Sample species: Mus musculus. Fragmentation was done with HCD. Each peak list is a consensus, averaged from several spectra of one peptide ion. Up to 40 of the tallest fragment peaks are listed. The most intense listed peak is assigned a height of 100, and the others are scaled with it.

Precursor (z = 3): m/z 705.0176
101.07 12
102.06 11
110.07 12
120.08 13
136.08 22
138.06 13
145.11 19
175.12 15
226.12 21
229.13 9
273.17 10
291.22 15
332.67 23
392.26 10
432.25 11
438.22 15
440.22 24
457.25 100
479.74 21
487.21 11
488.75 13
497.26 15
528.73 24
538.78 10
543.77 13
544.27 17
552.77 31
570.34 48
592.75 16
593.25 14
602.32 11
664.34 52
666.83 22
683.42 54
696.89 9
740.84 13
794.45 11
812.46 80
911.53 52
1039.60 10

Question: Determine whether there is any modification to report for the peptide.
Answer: Yes, this peptide carries an iTRAQ 4-plex tag on the N-terminus and phosphorylation on S4.

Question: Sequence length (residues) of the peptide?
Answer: Residue count: 16.

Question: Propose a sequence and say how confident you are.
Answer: [+144.1021]-MRYS[+79.9663]PNTQVEILPQGR
Assignment confidence: secure, 99%

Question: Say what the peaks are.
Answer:
ion	m/z
y1	175.12
y4	457.25
y4²⁺	229.13
y5	570.34
y6	683.42
y7	812.46
y8	911.53
y9	1039.60
b2	432.25
b6²⁺	487.21
y4-NH3	440.22
y7-H2O	794.45
b4-H3PO4	664.34
b4-H3PO4²⁺	332.67
b6-H3PO4²⁺	438.22
b7-H3PO4²⁺	488.75
b7-H2O²⁺	528.73
b8-H3PO4²⁺	552.77
b8-H2O²⁺	592.75
b8-NH3²⁺	593.25
b10-H3PO4²⁺	666.83
internal-PQ	226.12
imm(Q)	101.07
imm(E)	102.06
imm(Y)	136.08
cleaved tag	145.11